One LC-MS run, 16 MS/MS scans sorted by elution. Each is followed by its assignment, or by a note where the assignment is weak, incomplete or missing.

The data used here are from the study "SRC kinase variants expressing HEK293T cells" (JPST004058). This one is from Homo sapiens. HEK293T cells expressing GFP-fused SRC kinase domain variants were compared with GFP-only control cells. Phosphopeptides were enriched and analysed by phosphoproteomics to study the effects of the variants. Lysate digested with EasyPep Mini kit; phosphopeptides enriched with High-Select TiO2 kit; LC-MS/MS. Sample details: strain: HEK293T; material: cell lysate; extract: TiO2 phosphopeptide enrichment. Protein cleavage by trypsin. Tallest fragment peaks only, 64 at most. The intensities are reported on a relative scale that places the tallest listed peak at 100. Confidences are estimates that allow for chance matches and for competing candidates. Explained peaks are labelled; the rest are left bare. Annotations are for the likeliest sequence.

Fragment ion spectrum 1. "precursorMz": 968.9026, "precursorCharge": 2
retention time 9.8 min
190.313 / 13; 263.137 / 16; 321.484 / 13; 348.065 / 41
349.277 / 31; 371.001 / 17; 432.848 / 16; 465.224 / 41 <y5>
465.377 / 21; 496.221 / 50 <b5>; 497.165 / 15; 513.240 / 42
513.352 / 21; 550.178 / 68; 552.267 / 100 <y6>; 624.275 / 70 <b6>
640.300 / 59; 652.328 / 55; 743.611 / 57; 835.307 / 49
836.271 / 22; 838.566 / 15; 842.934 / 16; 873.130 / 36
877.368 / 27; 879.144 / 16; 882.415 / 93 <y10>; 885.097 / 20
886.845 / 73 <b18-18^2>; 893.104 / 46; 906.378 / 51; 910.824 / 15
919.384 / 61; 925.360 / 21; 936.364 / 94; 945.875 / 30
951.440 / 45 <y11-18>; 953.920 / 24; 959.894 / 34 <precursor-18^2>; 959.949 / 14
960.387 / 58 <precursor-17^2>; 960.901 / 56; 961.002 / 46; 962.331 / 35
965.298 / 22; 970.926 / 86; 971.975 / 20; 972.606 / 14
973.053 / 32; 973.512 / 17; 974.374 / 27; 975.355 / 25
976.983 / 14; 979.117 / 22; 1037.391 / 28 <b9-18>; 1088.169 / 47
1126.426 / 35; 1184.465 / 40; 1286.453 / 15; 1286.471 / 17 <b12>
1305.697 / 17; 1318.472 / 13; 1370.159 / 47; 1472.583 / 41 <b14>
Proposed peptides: {"PSSHSQY(ph)TSSGSVSSSGSK": "about even, 45%", "PSSHSQYTS(ph)SGSVSSSGSK": "less likely, 15%", "another sequence or form": "about even, 40%"}
Positional isomers that this scan does not fully resolve.

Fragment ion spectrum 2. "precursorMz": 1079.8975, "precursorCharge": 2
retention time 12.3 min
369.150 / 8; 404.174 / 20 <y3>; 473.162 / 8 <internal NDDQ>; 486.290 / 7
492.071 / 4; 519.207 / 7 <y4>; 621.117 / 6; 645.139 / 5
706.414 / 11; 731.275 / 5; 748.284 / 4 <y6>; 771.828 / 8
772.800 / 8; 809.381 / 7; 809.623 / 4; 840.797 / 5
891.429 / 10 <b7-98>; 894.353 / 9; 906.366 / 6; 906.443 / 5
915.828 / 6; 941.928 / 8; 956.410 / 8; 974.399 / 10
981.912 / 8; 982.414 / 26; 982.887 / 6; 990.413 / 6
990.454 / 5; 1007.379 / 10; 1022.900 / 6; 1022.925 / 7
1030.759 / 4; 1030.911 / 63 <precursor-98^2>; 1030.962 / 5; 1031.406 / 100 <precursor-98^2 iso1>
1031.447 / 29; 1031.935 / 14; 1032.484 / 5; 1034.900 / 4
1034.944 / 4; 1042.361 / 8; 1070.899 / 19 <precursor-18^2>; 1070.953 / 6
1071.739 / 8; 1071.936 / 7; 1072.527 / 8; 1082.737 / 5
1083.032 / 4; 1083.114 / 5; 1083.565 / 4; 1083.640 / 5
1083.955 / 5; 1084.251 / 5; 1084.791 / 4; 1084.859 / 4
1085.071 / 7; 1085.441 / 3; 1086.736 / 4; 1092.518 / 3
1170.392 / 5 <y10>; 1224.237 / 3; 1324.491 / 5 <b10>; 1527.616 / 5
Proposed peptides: {"S(ph)QIRSRT(ph)PS(ph)ASNDDQQE": "less likely, 20%", "S(ph)QIRS(ph)RTPS(ph)ASNDDQQE": "less likely, 15%", "SQIRS(ph)RT(ph)PS(ph)ASNDDQQE": "less likely, 10%", "S(ph)QIRSRT(ph)PSAS(ph)NDDQQE": "less likely, 10%", "another sequence or form": "about even, 45%"}
Positional isomers that this scan does not fully resolve.

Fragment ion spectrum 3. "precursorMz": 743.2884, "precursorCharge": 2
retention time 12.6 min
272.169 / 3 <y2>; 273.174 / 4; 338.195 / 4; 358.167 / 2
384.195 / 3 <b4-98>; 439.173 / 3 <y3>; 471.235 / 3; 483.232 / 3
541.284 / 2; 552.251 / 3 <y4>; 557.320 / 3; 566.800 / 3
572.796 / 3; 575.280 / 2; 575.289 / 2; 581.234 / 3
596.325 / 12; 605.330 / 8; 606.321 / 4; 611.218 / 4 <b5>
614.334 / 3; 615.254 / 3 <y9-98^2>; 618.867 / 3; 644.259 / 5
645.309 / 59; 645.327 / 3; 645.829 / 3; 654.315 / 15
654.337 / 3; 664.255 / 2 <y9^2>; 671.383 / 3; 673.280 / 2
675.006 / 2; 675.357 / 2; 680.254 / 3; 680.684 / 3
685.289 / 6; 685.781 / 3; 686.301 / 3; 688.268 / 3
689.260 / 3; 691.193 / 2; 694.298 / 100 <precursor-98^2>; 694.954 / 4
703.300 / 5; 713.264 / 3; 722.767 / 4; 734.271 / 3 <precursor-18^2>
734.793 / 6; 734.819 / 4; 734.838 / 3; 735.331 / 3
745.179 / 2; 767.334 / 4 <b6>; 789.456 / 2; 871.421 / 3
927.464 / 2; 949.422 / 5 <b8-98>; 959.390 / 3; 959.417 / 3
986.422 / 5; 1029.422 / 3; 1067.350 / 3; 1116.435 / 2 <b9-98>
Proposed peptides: {"SAS(ph)RERS(ph)LS(ph)PR": "about even, 55%", "S(ph)ASRERS(ph)LS(ph)PR": "less likely, 25%", "S(ph)AS(ph)RERSLS(ph)PR": "less likely, 5%", "another sequence or form": "less likely, 15%"}
Positional isomers that this scan does not fully resolve.
Source protein: Tight junction protein 1 (TJP1, Q07157)

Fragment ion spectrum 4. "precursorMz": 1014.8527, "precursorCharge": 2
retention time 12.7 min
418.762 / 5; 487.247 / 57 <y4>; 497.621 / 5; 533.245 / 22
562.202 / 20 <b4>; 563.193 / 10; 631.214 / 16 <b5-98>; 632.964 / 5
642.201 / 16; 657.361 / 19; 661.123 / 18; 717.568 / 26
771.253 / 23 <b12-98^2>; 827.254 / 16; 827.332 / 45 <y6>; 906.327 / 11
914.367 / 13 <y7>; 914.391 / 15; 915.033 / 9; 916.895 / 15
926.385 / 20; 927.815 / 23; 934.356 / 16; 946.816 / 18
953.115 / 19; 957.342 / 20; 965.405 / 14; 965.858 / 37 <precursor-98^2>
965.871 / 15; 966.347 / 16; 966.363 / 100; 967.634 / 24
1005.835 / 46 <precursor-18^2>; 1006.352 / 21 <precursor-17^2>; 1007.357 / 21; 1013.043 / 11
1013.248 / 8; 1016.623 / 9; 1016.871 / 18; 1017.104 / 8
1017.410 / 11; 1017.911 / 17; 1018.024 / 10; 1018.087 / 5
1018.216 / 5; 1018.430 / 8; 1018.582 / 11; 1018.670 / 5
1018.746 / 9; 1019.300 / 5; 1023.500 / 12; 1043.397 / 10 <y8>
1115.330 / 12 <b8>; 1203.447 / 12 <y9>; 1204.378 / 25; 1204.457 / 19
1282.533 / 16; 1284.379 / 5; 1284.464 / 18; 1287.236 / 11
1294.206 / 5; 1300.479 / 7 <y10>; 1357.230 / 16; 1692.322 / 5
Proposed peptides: {"HKS(ph)ES(ph)PC(cam)ESPY(ph)PNEK": "about even, 55%", "another sequence or form": "about even, 45%"}

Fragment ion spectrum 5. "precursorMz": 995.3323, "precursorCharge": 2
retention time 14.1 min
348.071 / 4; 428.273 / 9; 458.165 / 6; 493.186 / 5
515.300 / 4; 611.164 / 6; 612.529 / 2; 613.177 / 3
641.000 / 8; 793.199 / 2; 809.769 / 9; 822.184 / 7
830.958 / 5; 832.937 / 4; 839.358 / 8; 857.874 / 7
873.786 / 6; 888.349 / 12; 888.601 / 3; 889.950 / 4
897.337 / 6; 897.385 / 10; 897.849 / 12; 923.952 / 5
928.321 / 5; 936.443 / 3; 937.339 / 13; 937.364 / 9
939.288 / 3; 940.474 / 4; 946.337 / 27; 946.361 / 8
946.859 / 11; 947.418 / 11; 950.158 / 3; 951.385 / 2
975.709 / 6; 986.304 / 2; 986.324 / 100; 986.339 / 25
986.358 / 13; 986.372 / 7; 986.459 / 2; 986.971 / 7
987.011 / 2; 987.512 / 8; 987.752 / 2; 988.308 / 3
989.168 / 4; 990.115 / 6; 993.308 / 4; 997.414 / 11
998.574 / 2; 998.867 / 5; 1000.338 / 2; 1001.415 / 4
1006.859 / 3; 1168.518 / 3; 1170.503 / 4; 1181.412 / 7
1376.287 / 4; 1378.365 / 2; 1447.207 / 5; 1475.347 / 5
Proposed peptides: unknown

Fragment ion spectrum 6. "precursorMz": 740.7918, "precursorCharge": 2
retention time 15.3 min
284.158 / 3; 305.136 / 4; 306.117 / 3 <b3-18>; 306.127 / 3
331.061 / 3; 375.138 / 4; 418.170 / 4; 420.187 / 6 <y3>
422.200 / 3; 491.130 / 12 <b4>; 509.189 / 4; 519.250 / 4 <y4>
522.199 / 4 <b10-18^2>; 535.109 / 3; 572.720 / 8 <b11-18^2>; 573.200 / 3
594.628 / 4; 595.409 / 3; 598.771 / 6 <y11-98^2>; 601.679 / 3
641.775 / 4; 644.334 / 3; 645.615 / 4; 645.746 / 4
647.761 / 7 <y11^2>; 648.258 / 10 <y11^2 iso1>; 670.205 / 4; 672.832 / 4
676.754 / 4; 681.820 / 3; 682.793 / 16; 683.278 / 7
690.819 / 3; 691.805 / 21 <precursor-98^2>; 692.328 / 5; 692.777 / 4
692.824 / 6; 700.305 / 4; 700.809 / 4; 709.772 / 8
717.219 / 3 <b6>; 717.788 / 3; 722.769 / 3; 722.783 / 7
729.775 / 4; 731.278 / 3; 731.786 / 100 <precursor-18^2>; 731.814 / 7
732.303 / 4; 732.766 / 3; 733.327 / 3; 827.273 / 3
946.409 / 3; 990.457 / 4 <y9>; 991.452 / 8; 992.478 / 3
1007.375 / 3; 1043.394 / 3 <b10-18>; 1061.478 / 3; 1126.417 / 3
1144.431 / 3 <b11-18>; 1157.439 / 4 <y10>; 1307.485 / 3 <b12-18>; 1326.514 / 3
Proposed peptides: {"EGHS(ph)PEGSTVTYH": "almost certain, 99%"}
Modifications: phosphorylation on S4
Source protein: Peroxisomal membrane protein PEX14 (PEX14, O75381)

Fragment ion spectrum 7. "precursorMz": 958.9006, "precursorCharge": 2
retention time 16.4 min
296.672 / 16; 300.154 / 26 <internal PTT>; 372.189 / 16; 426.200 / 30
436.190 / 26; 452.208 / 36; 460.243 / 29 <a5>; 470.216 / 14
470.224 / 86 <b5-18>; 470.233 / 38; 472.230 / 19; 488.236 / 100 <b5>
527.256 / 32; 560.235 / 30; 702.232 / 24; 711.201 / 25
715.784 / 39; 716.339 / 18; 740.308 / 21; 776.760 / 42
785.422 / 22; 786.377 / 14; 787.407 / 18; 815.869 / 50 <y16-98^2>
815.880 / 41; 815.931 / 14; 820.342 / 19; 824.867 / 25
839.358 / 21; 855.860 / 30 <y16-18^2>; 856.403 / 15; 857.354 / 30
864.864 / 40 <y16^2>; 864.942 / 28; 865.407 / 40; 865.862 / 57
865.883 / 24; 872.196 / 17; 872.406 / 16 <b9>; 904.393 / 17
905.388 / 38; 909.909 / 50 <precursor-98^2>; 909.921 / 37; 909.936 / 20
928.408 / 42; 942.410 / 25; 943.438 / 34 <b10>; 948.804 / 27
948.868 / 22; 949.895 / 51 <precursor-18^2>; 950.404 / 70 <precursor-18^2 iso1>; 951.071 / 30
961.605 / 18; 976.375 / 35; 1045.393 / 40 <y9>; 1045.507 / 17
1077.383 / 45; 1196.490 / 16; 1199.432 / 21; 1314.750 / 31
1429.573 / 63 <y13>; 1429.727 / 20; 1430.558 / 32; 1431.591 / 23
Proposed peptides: {"TSPTTPEASATNS(ph)PC(cam)TSK": "about even, 45%", "TSPTTPEASATNSPC(cam)TS(ph)K": "less likely, 5%", "another sequence or form": "about even, 50%"}
Positional isomers that this scan does not fully resolve.

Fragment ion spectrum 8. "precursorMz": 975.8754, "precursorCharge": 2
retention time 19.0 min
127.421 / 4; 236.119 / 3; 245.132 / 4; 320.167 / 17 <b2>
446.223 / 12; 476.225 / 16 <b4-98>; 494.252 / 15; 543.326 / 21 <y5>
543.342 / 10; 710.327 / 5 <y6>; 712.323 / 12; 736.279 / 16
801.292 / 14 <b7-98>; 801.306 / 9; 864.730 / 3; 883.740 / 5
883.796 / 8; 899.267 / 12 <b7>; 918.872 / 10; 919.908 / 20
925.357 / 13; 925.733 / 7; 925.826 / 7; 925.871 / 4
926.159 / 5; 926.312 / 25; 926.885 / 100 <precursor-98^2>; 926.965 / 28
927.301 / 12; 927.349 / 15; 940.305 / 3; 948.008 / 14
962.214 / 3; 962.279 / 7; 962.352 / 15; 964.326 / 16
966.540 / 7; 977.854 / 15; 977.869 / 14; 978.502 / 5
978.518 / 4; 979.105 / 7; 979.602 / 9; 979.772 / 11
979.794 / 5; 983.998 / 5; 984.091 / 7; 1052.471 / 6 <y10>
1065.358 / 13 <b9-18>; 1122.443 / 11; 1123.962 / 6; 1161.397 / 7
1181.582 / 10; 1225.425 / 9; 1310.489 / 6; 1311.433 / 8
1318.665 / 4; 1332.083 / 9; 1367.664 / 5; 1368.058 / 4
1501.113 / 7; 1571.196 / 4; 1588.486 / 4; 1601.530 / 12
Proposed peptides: {"RYSS(ph)SGT(ph)PSSAS(ph)PALSR": "less likely, 10%", "RYSS(ph)S(ph)GTPSSAS(ph)PALSR": "less likely, 10%", "RYS(ph)SSGT(ph)PSSAS(ph)PALSR": "less likely, 5%", "RY(ph)SSSGT(ph)PSSAS(ph)PALSR": "less likely, 5%", "another sequence or form": "more likely than not, 70%"}
Positional isomers that this scan does not fully resolve.

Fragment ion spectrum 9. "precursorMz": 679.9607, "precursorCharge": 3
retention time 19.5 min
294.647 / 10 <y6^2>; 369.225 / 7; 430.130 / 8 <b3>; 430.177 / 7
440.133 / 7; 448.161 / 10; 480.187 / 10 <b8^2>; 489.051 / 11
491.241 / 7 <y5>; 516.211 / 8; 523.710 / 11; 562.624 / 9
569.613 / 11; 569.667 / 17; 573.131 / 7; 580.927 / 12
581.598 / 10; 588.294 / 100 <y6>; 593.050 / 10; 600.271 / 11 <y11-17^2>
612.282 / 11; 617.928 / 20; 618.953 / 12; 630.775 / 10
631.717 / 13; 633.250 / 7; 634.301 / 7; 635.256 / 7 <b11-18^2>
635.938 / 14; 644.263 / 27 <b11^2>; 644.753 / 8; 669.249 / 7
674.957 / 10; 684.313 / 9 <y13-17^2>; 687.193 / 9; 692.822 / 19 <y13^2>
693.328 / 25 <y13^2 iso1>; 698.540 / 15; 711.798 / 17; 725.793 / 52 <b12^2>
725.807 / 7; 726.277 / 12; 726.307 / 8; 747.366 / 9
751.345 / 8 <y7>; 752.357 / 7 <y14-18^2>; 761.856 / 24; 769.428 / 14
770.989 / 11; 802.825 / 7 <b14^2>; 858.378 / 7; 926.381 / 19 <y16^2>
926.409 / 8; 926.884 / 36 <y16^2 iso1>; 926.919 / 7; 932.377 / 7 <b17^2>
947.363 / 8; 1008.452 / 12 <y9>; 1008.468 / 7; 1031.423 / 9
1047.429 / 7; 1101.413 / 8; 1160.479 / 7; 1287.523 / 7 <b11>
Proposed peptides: {"SVY(ph)SHPAHAEQYPGGMAR": "almost certain, 98%"}
Modifications: phosphorylation on Y3
Source protein: Forkhead box protein C1 (FOXC1, Q12948)

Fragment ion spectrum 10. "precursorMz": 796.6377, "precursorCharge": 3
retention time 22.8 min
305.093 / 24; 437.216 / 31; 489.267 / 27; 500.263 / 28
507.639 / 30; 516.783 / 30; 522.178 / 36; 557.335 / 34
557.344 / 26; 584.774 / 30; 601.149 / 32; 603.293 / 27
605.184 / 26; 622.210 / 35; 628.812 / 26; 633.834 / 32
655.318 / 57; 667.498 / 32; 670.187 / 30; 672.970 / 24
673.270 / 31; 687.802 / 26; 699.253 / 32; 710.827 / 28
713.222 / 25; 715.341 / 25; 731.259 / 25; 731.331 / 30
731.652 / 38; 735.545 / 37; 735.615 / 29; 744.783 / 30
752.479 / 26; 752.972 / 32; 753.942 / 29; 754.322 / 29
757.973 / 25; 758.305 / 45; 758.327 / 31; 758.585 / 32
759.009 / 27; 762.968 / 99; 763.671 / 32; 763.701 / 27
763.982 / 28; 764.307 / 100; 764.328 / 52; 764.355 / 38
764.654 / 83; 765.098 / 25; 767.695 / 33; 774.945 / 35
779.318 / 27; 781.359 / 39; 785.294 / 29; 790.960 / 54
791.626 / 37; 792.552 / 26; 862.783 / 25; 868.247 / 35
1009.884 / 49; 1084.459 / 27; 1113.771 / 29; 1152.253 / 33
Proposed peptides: no peptide assigned

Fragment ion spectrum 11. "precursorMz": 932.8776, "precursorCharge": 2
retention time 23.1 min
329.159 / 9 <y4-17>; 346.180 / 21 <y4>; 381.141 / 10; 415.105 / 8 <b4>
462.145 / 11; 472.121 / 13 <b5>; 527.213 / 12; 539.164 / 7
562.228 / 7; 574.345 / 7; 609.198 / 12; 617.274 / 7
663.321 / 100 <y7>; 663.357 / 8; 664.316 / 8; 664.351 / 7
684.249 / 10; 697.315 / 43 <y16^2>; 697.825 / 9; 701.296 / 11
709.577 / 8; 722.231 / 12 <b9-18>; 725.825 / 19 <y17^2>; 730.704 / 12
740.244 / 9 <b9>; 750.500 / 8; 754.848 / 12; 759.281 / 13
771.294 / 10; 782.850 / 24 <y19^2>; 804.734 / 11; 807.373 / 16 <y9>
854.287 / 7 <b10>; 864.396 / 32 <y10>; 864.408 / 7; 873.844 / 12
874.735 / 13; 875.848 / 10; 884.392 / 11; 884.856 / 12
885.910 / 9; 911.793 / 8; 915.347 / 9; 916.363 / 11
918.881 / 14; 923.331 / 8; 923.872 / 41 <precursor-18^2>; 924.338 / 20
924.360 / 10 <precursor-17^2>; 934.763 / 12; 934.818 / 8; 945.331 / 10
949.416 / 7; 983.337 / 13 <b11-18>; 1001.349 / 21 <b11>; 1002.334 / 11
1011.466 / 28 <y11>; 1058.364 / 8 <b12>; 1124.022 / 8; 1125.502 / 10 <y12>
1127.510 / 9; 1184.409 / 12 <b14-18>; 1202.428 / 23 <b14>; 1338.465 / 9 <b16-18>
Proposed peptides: {"GY(ph)GGGPGGGNFGGSPGYGGGR": "highly likely, 90%"}
Modifications: phosphorylation on Y2
Source protein: Heterogeneous nuclear ribonucleoproteins A2/B1 (HNRNPA2B1, P22626)

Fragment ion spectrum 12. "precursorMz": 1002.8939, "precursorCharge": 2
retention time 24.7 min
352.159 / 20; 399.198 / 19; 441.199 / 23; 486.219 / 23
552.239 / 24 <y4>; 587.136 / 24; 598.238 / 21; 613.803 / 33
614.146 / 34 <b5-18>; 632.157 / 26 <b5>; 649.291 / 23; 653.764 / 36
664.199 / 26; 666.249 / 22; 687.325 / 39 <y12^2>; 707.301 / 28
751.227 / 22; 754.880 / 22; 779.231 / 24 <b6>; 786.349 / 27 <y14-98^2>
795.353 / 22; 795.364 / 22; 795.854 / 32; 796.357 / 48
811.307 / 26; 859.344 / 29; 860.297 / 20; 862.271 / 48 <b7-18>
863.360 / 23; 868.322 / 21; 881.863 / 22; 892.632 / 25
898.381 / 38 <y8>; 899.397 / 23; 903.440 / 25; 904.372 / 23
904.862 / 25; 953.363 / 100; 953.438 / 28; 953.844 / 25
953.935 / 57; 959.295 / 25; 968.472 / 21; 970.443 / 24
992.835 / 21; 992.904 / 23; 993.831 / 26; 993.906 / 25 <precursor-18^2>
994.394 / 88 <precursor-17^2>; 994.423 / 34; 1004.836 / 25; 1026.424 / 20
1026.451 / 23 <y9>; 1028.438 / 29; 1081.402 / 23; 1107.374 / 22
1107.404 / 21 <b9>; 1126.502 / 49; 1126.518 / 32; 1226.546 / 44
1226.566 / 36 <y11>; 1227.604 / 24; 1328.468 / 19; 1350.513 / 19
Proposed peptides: {"YGDS(ph)EFTVQSTTGHC(cam)VH": "about even, 40%", "Y(ph)GDSEFTVQSTTGHC(cam)VH": "less likely, 5%", "another sequence or form": "about even, 55%"}
Positional isomers that this scan does not fully resolve.

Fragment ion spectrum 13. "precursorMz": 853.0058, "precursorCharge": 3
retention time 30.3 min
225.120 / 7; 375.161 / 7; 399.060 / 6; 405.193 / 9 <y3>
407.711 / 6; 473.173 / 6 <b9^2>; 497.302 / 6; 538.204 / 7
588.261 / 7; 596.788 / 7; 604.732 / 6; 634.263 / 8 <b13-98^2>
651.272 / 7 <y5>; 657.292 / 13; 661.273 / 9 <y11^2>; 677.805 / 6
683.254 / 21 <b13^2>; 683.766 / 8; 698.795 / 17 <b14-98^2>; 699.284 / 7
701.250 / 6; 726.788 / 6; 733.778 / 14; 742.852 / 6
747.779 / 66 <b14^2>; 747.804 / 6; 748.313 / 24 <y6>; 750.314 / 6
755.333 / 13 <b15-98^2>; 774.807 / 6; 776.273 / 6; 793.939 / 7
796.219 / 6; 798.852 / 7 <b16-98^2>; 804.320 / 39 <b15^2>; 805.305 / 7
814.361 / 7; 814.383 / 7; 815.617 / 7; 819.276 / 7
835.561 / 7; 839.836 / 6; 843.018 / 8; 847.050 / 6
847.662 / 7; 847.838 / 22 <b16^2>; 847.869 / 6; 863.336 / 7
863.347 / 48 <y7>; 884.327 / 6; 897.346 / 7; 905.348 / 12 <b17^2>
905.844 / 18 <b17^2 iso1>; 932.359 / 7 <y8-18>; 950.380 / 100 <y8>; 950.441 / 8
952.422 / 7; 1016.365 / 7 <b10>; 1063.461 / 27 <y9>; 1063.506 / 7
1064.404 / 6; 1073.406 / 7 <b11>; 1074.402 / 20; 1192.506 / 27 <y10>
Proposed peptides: {"KASS(ph)DMSASAGYEEISDPDMEEK": "less likely, 30%", "KASSDMS(ph)ASAGYEEISDPDMEEK": "less likely, 30%", "KAS(ph)SDMSASAGYEEISDPDMEEK": "less likely, 25%", "KASSDMSAS(ph)AGYEEISDPDMEEK": "less likely, 15%"}
Positional isomers that this scan does not fully resolve.
Source protein: SH3 and PX domain-containing protein 2B (SH3PXD2B, A1X283)

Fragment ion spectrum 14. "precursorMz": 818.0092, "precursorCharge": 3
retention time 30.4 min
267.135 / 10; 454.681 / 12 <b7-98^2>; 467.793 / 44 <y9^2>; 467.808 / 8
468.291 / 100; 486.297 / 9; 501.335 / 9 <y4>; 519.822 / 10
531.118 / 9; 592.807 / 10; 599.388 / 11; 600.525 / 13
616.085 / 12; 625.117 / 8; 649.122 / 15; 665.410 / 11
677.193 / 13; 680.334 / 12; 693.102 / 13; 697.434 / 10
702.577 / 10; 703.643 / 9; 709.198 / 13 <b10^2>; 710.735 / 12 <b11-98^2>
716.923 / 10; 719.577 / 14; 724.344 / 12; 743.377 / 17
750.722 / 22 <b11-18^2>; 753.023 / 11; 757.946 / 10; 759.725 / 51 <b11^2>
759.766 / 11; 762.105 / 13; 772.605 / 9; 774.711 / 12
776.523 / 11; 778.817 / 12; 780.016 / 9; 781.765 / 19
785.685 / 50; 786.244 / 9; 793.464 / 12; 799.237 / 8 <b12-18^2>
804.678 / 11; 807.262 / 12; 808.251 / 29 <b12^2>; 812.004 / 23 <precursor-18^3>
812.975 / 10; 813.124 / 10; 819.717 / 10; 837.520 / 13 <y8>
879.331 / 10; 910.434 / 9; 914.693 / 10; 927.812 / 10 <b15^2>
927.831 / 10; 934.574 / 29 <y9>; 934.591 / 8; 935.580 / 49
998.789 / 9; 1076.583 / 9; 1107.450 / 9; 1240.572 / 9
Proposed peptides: {"KRES(ph)ES(ph)ES(ph)DETPPAAPQLIK": "more likely than not, 70%", "another sequence or form": "less likely, 30%"}

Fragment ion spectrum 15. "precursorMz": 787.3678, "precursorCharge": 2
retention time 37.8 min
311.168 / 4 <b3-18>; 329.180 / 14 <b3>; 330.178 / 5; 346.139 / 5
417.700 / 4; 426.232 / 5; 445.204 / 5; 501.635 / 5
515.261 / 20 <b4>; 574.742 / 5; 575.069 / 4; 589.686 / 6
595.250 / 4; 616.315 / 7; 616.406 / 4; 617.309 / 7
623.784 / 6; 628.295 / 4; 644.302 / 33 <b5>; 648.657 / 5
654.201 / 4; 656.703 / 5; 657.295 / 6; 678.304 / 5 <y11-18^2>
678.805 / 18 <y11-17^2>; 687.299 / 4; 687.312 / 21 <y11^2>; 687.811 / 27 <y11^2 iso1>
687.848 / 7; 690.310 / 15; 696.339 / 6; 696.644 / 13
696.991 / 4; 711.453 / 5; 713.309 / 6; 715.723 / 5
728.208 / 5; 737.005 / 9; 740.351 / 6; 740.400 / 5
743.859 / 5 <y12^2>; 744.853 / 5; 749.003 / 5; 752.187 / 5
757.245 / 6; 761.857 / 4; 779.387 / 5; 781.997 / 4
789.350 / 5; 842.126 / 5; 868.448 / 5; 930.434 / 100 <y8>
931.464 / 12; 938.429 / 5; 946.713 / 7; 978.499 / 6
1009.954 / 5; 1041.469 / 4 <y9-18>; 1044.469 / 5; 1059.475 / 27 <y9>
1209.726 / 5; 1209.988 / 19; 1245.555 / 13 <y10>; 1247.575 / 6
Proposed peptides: {"SLQWEPAY(ph)GTLTK": "highly likely, 85%", "another sequence or form": "less likely, 15%"}
Modifications: phosphorylation on Y8
Source protein: Rap guanine nucleotide exchange factor 6 (RAPGEF6, Q8TEU7)

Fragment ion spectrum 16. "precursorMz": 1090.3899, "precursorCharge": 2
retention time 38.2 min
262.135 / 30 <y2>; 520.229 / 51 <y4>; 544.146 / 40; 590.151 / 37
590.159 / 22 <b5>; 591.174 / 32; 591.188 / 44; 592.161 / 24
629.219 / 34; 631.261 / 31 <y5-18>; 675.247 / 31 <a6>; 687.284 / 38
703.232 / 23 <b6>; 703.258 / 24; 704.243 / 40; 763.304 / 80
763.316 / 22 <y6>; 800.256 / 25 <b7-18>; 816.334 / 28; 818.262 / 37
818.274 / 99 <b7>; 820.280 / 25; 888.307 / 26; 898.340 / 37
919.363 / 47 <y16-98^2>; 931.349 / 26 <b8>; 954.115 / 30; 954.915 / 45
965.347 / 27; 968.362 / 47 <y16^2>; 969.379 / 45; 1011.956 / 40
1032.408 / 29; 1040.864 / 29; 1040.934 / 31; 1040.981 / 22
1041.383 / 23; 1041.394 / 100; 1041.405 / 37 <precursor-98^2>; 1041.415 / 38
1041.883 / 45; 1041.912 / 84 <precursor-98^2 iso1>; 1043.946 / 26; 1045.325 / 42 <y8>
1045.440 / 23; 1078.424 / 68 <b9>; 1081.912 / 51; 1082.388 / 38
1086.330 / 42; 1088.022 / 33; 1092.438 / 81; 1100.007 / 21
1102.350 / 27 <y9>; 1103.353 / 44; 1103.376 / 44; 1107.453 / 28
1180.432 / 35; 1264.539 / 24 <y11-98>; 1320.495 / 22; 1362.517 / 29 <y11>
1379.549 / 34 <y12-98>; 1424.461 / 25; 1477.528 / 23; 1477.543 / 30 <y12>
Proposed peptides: {"DEDDDIDLFGS(ph)DNEEEDK": "almost certain, 99%"}
Modifications: phosphorylation on S11
Source protein: Elongation factor 1-delta (EEF1D, P29692)